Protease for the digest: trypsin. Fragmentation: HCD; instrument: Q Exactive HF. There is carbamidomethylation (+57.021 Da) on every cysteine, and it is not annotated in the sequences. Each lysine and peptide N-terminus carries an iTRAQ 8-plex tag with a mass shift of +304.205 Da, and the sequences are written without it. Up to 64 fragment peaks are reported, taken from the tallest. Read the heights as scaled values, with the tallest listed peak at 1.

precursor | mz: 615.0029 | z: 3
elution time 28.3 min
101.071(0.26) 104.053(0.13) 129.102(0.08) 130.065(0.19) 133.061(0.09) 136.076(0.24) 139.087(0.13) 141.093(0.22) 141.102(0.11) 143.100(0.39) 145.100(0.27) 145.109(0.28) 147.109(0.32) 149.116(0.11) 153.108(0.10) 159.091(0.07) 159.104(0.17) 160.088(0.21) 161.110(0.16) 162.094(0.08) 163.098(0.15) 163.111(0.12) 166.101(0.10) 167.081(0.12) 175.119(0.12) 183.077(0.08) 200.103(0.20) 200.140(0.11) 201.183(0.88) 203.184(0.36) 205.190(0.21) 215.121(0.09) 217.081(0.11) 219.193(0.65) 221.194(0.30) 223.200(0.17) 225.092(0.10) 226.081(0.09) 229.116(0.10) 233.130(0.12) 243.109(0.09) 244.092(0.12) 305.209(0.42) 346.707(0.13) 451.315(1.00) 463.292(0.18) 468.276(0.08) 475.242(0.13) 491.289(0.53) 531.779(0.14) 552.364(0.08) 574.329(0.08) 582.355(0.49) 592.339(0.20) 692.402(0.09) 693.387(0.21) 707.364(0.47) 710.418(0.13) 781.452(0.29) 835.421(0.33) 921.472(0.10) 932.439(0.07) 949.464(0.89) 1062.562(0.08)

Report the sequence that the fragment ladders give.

In neutral form, the 3+ precursor at m/z 615.0029 has a mass of 1841.987 Da.

Series: y; read from: C-terminus; start: water plus a proton (19.018):
y1 451.315: +432.297 = K(+304.21)
y2 582.355: +131.040 = M
y3 710.418: +128.063 = Q
y4 781.452: +71.034 = A
Interval from the last y ion to the full peptide (MH+): 1061.54 = a gap that this step does not resolve

Series: b; read from: N-terminus; start: a proton (1.007):
b1 491.289: +490.282 = W with the terminal +304.21
b2 592.339: +101.050 = T
b3 707.364: +115.025 = D
b4 835.421: +128.057 = Q
b5 949.464: +114.043 = N
b6 1062.562: +113.098 = L/I

For the matched peptide, WTDQNIAQMK, the calculated mass is 1841.992 Da. These steps cannot tell L from I.

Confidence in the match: very high
Ion assignments:
ion	m/z
immonium Q	101.071
immonium M	104.053
immonium W	159.091
intact tag	305.209
y1	451.315
a1	463.292
b1	491.289
b2-H2O	574.329
y2	582.355
b2	592.339
y3-H2O	692.402
y3-NH3	693.387
b3	707.364
y3	710.418
y4	781.452
b4	835.421
a5	921.472
b5-NH3	932.439
b5	949.464
b6	1062.562